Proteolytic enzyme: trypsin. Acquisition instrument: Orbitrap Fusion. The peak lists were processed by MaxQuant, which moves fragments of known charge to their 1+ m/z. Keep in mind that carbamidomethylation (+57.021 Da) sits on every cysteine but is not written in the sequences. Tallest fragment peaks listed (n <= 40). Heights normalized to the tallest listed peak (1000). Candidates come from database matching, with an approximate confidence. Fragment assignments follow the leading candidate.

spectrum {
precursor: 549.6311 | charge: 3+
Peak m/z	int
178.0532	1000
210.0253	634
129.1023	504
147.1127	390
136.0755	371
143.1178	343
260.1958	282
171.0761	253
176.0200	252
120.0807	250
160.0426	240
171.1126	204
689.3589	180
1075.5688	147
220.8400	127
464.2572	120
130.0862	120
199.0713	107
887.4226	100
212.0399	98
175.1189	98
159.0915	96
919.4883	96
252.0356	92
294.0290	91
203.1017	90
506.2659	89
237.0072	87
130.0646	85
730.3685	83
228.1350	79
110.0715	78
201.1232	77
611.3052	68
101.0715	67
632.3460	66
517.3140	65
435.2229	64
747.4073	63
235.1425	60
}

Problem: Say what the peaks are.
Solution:
mz,ion
147.1127,y1
260.1958,y2
506.2659,y4
747.4073,y6
919.4883,y8
1075.5688,y10
171.1126,b2
228.1350,b3
129.1023,y1-H2O
130.0862,y1-NH3
730.3685,y6-NH3
611.3052,b7-H2O
143.1178,a2
101.0715,imm(Q)

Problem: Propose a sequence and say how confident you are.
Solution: VAGTDKGVTALQMDIK (almost certain, 99%)

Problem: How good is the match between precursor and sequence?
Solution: Error in ppm: +0.3 (calculated m/z 549.6309).

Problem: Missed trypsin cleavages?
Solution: 1 missed: after K6.